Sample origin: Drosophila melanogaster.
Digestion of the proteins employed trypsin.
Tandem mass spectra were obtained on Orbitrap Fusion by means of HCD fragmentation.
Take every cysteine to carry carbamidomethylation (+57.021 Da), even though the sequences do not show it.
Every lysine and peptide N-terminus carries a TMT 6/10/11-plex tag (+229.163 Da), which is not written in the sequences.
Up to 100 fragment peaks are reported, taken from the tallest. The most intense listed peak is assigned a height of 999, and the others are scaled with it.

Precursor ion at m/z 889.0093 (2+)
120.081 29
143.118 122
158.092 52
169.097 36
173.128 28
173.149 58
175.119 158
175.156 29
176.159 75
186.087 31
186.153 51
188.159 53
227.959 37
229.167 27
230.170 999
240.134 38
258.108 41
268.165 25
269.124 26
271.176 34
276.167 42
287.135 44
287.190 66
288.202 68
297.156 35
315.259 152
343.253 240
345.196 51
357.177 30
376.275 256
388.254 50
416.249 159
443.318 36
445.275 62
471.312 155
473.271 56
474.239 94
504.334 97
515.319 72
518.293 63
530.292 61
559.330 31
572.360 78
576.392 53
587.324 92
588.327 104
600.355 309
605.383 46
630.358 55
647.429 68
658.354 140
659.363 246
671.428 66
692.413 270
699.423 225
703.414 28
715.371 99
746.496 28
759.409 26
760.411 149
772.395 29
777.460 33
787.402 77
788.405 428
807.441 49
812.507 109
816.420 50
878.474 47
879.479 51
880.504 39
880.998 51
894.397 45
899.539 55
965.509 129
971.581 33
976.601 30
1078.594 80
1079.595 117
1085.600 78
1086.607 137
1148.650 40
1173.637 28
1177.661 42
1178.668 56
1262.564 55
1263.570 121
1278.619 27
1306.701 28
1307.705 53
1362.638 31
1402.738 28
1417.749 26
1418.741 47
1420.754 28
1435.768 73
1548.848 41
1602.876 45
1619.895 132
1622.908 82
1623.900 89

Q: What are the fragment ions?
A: 376.275 is y_1, 504.334 is y_2, 605.383 is y_3, 692.413 is y_4, 807.441 is y_5, 878.474 is y_6, 965.509 is y_7, 1078.594 is y_8, 1177.661 is y_9, 1306.701 is y_10, 343.253 is b_1, 471.312 is b_2, 600.355 is b_3, 699.423 is b_4, 812.507 is b_5, 899.539 is b_6, 1085.600 is b_8, 315.259 is a_1, 443.318 is a_2, 572.360 is a_3, 671.428 is a_4, 357.177 is internal QEV, 230.170 is intact tag, 879.479 is y_6 M+1, 1178.668 is y_9 M+1

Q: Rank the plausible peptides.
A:
* LQEVLSADSTQK (prob. 0.99)

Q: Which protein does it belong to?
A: Dolichyl-diphosphooligosaccharide--protein glycosyltransferase subunit 2 (OstDelta, Q7K110), residues 404 to 415.

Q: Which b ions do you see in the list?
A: b1, b2, b3, b4, b5, b6 and b8.

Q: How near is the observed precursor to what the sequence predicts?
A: Theoretical m/z = 889.0090, thus error = +0.3 ppm.